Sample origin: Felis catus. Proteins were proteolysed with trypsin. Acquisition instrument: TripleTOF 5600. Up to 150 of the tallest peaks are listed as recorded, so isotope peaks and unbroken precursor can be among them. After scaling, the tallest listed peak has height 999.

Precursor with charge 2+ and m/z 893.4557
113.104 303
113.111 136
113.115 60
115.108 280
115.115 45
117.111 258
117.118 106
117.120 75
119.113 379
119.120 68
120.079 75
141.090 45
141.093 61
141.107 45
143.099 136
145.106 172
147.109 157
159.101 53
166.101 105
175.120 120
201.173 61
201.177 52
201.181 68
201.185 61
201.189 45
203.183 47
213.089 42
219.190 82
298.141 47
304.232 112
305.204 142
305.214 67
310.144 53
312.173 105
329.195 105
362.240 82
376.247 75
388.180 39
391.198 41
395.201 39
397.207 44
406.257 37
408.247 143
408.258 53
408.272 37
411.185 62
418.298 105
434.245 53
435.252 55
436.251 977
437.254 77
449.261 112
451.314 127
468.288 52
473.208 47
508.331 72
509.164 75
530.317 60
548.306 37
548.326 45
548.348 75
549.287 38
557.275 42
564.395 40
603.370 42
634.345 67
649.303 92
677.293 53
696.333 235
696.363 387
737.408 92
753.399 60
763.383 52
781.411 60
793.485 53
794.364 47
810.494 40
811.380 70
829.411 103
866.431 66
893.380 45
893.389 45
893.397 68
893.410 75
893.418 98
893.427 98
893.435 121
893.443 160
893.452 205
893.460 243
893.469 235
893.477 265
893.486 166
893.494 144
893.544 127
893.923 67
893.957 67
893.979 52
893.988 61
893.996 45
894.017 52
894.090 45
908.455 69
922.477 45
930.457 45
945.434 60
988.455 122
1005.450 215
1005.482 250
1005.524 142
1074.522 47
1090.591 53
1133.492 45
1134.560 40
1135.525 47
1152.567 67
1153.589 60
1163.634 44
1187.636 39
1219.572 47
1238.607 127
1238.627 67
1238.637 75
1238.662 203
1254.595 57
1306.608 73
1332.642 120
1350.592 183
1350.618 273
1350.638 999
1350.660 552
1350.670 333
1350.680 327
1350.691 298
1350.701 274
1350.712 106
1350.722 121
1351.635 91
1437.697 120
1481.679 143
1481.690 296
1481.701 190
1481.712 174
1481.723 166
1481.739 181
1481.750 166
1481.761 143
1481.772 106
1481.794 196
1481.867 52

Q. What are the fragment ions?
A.
175.12 y1+
329.20 y3+
696.33 y6+
811.38 y7+
1005.48 y9+
1152.57 y10+
1350.64 y12+
436.25 b1+
634.35 b3+
781.41 b4+
988.46 y9-NH3+
1135.53 y10-NH3+
1332.64 y12-H2O+
408.26 a1+
893.45 prec++
677.29 internal-PPDYGF
305.21 cleaved tag
113.10 reporter
113.11 reporter
113.12 reporter
115.11 reporter
115.12 reporter
117.11 reporter
117.12 reporter
117.12 reporter
119.11 reporter
119.12 reporter
437.25 b1+ isotope

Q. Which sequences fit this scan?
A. (+304.21)-MPTFPPDYGFPGR
Estimated probability: 0.98